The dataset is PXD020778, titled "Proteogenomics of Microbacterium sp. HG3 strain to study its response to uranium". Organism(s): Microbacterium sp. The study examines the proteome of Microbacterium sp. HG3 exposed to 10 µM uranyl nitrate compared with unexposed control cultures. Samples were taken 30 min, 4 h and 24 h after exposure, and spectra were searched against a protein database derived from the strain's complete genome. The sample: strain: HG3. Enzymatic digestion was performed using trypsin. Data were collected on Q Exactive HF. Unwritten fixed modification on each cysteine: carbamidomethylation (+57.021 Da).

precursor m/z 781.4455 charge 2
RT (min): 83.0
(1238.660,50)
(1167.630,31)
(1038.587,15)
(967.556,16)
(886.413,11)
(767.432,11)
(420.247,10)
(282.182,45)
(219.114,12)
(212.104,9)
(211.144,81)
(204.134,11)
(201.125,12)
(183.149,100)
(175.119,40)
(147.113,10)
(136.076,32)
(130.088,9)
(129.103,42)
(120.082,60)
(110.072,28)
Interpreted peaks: 147.113 (y1 +K), 420.247 (y4 +TTA), 767.432 (y7 +YLA), 967.556 (y9 +TV), 1038.587 (y10 +A), 1167.630 (y11 +E), 1238.660 (y12 +A), 211.144 (b2 +IP), 129.103 (y1-H2O), 130.088 (y1-NH3), 201.125 (y2-NH3), 183.149 (a2), 282.182 (internal-PLA), 136.076 (imm. Y)
ID: IPLAEATVYLATTAK
ID confidence: confident
Monoisotopic mass: 1560.8763 Da | Mass error: +0.1 ppm | Measured neutral mass: 1560.876 Da | Residues whose order the peaks leave open: I1-P2, T7-V8, Y9-A11, T12-A14